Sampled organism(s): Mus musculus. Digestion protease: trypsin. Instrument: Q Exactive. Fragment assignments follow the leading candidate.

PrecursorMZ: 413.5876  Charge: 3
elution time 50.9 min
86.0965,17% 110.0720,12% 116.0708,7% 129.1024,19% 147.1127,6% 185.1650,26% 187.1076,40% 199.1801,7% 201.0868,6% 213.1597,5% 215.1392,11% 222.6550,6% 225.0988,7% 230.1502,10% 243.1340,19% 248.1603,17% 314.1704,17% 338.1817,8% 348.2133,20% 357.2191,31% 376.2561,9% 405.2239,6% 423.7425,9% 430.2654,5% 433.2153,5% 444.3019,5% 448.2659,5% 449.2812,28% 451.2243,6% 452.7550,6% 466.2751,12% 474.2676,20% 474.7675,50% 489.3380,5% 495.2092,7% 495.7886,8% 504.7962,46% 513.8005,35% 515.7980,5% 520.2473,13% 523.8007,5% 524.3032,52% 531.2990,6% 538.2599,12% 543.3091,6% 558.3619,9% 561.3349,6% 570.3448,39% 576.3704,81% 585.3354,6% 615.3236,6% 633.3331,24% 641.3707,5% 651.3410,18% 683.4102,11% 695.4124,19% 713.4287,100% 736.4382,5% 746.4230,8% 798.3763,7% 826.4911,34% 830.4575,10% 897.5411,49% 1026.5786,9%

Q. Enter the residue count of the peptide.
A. Number of residues: 11.

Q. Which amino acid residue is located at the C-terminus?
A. Lysine (K)

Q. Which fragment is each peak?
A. 147.1127 y1 +K | 248.1603 y2 +T | 376.2561 y3 +K | 489.3380 y4 +I | 576.3704 y5 +S | 713.4287 y6 +H | 357.2191 y6 2+ | 897.5411 y8 +AL | 449.2812 y8 2+ | 513.8005 y9 2+ +E | 570.3448 y10 2+ +L | 213.1597 b2 +VL | 129.1024 y1-H2O | 230.1502 y2-H2O | 116.0708 y2-NH3 2+ | 558.3619 y5-H2O | 695.4124 y6-H2O | 348.2133 y6-H2O 2+ | 504.7962 y9-H2O 2+ | 561.3349 y10-H2O 2+ | 185.1650 a2 | 201.0868 EA internal | 215.1392 LE-CO internal | 225.0988 HS internal | 243.1340 LE internal | 314.1704 LEA internal | 338.1817 LHS internal | 430.2654 SIKT internal | 466.2751 HSIK internal | 86.0965 immonium L/I | 110.0720 immonium H

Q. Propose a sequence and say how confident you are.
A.
1. VLEALHSIKTK (99%)

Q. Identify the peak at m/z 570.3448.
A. That's y10 2+ at m/z 570.3448, in other words the last 10 residues (LEALHSIKTK), charge 2+.

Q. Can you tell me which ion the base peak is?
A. Identity of m/z 713.4287: y6 - the last 6 residues (HSIKTK), charge 1+.

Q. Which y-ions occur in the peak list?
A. y1, y2, y3, y4, y5, y6, y8, y9 and y10.